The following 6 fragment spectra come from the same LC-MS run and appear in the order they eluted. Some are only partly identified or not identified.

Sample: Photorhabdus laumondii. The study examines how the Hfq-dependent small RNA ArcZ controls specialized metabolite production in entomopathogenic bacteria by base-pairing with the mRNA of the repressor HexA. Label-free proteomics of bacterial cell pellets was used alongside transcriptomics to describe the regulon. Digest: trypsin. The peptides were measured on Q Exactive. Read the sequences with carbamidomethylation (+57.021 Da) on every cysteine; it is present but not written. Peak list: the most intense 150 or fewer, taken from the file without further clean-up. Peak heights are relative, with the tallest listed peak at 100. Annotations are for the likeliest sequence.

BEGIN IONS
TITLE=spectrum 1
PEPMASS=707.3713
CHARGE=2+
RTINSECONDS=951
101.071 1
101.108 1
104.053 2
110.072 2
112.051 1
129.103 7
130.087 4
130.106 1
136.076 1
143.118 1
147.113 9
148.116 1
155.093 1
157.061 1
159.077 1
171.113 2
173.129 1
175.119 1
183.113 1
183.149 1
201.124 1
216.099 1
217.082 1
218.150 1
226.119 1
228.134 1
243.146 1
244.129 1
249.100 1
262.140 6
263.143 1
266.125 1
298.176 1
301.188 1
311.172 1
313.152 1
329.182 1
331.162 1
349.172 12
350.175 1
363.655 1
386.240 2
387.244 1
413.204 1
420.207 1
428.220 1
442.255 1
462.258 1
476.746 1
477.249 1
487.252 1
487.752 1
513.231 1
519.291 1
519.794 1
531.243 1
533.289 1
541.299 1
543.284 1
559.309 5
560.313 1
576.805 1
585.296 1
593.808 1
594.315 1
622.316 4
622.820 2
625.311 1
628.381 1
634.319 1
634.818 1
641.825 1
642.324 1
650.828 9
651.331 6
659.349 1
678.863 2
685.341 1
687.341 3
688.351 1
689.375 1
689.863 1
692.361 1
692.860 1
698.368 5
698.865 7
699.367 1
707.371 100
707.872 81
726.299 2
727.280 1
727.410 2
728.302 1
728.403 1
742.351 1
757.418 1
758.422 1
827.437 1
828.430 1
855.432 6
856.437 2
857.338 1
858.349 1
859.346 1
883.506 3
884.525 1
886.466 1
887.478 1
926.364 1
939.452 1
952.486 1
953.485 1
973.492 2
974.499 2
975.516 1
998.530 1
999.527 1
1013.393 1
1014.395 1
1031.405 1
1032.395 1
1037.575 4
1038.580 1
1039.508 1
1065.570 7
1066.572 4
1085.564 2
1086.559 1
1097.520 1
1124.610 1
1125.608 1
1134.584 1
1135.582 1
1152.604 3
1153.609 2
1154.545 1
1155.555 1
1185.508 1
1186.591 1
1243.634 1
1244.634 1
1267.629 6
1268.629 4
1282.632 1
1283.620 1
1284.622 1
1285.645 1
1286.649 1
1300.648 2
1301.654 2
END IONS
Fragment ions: none made
Best match: not identified
Several fragments fit a peptide of similar m/z: HQQMSGGMSSLSEENKPAAK, 3+, precursor 706.33. Ions: y1 147.113, y2 218.150, b2 266.125, y4 386.240, y6 628.381, b7 726.299, y7 757.418, b8 857.338, y8 886.466, y9 973.492, b10 1031.405

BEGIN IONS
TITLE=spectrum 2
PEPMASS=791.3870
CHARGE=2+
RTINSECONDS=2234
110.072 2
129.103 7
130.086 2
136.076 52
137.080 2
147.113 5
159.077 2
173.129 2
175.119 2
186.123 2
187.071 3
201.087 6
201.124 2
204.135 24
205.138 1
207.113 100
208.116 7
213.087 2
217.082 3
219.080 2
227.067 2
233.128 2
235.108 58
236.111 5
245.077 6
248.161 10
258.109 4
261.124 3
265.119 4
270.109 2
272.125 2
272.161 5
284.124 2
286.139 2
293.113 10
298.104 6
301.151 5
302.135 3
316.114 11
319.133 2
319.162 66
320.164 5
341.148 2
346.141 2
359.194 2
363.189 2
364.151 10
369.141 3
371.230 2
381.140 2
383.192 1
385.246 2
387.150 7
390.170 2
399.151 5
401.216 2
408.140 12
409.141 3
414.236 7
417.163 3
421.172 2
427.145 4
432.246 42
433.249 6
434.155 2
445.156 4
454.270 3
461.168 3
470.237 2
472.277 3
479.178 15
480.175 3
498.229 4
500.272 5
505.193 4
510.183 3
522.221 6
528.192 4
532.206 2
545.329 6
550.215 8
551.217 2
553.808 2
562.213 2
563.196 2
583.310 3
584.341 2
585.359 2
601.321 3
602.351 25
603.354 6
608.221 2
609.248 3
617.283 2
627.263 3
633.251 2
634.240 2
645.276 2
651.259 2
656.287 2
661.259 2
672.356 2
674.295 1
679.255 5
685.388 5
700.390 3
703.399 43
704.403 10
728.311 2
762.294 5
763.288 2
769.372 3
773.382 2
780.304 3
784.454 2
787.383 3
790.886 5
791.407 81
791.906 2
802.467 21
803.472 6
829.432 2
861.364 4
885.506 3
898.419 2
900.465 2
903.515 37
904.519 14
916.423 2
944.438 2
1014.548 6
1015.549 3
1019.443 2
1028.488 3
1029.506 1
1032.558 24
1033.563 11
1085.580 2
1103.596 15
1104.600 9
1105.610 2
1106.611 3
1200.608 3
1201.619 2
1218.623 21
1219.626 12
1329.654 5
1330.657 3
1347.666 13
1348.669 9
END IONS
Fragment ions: none made
Best match: none found

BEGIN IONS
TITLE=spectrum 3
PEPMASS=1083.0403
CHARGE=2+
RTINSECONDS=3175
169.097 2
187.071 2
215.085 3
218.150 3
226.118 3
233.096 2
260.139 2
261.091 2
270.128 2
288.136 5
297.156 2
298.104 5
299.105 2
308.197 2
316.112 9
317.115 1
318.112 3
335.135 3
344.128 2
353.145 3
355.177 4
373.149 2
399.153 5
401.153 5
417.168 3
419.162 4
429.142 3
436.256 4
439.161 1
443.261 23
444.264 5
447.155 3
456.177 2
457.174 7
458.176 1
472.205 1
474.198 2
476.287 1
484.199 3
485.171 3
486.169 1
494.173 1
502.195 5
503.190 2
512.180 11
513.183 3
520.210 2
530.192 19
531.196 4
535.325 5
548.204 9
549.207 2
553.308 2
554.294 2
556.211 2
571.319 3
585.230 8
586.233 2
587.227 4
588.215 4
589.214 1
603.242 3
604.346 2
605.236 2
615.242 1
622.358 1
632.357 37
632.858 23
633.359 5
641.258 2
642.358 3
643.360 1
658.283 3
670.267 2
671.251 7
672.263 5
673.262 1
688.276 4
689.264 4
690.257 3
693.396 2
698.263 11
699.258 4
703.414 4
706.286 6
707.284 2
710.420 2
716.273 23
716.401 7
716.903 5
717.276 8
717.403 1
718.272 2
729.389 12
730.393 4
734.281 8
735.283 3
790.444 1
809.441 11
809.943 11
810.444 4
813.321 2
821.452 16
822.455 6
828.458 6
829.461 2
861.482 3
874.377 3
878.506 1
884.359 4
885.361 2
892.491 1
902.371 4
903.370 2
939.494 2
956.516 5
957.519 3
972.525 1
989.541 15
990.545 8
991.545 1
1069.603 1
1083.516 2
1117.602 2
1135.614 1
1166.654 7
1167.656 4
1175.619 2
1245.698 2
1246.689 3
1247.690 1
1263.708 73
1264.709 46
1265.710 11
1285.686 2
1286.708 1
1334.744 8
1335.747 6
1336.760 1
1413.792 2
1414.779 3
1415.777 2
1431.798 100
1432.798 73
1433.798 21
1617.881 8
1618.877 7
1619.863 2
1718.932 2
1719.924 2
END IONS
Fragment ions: none made
Best match: unknown

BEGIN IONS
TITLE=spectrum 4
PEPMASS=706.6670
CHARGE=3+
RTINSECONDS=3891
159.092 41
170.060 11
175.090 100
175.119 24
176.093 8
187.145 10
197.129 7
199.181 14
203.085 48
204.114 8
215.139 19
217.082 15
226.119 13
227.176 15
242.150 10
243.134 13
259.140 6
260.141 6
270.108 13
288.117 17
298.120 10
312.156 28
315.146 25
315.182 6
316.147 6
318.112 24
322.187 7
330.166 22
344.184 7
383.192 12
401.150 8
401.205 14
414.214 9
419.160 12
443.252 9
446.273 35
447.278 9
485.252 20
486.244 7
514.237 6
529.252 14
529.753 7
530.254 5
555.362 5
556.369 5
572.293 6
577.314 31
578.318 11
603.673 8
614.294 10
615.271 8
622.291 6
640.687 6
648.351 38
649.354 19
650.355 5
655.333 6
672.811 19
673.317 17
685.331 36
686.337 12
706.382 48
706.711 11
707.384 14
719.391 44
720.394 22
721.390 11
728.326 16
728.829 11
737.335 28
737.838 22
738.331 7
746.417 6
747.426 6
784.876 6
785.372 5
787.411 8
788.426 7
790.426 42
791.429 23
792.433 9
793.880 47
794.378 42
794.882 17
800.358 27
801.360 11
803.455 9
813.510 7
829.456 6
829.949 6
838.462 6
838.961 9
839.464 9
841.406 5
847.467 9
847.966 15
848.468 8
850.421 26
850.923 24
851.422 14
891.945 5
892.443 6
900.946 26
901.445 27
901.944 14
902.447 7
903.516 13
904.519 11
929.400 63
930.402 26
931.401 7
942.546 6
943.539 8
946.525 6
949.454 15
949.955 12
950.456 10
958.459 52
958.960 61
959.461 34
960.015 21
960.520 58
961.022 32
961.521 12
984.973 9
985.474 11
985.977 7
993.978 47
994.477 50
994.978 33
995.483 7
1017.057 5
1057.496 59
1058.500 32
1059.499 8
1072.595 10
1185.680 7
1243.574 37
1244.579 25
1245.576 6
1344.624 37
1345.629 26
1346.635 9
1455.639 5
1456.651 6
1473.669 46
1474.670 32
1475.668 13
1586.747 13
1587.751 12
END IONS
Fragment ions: none made
Best match: none found

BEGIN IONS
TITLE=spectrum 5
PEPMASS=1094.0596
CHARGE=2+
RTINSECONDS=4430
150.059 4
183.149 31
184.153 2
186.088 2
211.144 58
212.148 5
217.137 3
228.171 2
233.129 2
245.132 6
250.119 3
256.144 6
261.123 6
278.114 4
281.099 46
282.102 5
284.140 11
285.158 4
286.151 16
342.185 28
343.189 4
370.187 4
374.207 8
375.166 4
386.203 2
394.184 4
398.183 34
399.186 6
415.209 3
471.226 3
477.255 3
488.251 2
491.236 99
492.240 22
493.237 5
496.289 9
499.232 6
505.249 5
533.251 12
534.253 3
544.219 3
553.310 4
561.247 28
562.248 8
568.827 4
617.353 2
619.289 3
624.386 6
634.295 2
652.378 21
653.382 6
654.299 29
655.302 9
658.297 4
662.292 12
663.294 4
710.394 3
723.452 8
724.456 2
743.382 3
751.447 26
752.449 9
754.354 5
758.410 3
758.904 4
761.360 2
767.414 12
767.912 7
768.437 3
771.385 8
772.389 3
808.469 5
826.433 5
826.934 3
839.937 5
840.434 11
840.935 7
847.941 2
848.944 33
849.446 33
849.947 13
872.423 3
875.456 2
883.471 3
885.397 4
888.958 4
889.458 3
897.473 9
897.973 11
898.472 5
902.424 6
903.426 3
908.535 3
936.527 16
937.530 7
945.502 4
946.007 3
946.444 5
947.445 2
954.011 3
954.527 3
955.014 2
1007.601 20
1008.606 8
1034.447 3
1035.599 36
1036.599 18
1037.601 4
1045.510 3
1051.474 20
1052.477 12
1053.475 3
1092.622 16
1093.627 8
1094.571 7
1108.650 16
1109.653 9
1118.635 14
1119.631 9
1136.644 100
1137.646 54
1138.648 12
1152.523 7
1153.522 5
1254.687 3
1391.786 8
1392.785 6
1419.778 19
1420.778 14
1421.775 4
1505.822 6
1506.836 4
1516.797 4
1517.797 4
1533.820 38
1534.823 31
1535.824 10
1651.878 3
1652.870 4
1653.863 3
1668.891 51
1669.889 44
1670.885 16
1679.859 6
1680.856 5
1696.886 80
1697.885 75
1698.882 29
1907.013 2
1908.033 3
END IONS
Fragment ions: none made
Best match: no reliable match

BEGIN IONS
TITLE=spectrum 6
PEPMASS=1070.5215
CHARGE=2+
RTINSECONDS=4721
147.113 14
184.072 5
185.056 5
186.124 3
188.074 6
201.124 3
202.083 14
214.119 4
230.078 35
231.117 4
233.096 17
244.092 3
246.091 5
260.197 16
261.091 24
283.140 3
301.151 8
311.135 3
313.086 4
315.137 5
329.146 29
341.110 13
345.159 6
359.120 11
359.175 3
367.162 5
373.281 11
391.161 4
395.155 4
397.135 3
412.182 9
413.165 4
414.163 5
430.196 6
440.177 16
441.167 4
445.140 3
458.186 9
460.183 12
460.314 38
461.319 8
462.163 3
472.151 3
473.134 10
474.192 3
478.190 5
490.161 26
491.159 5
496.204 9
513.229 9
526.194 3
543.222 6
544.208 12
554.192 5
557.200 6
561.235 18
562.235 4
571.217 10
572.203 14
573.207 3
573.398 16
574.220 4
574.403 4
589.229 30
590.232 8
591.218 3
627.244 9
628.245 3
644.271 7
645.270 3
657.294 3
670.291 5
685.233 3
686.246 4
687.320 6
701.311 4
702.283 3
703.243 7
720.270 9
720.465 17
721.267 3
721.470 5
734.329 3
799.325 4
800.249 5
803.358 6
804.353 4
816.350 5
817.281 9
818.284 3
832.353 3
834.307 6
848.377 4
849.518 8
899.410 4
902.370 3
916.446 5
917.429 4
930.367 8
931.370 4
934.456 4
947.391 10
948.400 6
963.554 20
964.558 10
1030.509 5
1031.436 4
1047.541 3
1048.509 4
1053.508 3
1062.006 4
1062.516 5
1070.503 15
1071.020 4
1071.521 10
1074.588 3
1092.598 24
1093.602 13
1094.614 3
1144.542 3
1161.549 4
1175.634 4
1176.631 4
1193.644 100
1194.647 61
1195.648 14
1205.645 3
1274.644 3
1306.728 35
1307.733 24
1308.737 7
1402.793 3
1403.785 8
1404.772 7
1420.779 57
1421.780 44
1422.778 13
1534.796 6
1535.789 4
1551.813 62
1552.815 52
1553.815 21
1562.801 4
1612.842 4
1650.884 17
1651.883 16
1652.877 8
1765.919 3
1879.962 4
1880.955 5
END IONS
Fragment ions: none made
Best match: unidentified